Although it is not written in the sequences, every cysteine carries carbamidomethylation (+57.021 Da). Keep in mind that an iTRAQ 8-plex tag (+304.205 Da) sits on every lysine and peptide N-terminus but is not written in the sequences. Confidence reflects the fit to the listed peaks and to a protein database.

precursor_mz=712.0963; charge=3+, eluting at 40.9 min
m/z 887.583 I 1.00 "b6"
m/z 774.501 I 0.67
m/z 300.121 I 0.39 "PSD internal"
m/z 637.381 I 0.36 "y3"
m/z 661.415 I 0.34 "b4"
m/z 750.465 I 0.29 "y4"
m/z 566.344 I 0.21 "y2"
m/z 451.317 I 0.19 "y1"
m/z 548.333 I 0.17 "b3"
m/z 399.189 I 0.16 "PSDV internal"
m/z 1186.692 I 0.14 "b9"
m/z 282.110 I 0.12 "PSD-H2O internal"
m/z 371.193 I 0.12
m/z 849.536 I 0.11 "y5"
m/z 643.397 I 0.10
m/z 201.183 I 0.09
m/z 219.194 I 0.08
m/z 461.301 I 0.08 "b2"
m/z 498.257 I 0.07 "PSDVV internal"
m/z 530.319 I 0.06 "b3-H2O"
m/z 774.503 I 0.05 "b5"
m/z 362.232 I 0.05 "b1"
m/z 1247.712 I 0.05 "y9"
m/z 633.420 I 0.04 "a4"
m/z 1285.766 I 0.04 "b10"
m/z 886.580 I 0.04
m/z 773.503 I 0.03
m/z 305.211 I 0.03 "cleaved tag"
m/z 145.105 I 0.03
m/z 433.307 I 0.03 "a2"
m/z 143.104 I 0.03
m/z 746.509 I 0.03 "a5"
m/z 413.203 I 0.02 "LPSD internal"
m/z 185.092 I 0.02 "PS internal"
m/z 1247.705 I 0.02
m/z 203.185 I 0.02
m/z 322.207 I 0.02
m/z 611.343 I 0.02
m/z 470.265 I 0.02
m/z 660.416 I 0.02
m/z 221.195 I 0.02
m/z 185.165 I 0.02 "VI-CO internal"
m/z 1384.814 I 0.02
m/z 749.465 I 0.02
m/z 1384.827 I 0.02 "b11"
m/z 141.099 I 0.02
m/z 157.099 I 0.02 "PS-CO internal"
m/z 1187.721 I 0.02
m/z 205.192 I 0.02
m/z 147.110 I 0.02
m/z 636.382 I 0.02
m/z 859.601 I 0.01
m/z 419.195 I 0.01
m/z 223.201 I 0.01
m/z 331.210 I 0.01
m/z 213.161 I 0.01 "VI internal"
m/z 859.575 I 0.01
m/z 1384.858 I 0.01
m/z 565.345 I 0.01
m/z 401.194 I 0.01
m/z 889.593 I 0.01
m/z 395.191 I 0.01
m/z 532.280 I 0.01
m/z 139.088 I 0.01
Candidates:
* GVSLLLPSDVVIADK (confident, 99%)
Mods: only the fixed ones
Chemical formula: C83[13C]14H168N22[15N]2O28
Calculated mass: 2133.2870 Da
Mass error: -9.3 ppm
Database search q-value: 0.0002

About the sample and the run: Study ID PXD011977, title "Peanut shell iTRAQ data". The sample was sourced from Arachis hypogaea. Sample conditions: run type: fraction series; material: shell; extract: high-pH reversed-phase peptide fraction; itraq channels: mixed treatment conditions. The protease here was trypsin. Data were collected on TripleTOF 5600.